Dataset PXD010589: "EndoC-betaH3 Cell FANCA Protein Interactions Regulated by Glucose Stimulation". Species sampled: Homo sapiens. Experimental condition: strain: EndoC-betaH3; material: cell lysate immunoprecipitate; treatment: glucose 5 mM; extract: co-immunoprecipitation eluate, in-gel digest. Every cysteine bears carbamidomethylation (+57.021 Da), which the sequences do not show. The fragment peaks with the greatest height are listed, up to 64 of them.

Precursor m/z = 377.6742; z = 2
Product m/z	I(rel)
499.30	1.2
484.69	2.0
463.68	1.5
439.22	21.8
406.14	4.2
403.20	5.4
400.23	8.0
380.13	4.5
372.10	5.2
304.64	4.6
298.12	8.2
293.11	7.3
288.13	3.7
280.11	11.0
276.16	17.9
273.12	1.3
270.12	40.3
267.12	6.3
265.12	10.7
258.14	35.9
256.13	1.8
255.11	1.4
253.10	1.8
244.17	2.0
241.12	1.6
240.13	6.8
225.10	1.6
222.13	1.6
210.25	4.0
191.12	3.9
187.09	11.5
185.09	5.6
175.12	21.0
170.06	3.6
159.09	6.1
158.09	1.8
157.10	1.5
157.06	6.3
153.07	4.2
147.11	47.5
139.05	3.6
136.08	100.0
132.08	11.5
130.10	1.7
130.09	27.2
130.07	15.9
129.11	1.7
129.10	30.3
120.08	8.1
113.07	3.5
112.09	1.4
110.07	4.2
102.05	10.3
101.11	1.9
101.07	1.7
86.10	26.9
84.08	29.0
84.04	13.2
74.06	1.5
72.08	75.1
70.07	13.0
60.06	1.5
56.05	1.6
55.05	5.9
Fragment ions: no assignments
Top candidate: no peptide assigned